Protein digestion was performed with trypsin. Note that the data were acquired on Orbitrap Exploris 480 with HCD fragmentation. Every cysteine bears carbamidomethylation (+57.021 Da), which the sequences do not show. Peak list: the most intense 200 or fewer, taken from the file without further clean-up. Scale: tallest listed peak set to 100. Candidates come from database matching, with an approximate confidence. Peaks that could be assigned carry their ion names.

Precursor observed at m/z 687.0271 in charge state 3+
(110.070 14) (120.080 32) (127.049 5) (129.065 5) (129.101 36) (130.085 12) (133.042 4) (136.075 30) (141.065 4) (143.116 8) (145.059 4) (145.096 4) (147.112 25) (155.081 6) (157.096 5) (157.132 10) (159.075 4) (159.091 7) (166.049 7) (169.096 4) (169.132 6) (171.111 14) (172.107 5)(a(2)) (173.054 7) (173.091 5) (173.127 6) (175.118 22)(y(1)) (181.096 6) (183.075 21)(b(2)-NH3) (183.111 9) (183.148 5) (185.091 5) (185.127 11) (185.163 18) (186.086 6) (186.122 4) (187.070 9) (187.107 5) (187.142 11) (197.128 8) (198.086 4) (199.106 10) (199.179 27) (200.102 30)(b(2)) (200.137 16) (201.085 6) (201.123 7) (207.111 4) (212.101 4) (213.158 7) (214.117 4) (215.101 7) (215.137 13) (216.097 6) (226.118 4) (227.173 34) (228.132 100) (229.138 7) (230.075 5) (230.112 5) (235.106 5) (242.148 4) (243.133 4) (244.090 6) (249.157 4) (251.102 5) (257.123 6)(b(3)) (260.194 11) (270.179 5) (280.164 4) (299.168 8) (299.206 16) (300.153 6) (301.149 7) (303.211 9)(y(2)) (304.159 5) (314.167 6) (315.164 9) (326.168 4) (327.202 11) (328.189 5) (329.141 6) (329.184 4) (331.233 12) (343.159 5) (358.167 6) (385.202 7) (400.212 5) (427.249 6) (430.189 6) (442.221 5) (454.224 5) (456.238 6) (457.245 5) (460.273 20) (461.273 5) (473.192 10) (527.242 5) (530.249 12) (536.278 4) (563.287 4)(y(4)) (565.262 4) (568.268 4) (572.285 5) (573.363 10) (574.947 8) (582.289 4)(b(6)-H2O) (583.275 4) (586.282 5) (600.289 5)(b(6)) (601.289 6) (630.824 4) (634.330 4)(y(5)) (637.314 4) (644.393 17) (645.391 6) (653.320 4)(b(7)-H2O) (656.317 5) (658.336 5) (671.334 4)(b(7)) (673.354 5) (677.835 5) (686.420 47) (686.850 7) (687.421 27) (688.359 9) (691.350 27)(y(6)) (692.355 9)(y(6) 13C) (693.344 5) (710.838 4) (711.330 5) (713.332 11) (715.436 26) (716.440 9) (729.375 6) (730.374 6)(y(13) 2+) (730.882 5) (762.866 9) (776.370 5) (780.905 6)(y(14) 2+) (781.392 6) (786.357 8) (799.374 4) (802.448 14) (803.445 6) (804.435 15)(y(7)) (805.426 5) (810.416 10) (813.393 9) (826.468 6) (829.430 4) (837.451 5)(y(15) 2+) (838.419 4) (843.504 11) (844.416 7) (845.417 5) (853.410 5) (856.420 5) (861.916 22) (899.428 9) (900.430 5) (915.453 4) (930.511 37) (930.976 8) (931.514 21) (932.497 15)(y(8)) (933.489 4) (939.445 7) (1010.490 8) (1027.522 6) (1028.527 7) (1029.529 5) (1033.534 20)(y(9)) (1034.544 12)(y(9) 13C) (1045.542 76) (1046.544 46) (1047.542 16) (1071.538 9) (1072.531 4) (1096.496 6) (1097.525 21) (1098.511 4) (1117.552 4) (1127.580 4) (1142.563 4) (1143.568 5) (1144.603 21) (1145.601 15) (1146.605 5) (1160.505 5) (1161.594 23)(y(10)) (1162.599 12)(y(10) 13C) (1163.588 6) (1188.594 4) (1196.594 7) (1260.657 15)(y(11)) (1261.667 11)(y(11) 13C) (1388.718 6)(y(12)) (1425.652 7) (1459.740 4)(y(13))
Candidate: AQGELTAQVQTQIGAMEKR
Match confidence: 99%
PTMs: none | Calculated mass: 2058.0528 Da | Precursor error: +3.2 ppm | Intensity explained: 15% | Backbone bonds with an ion: 16 of 18 | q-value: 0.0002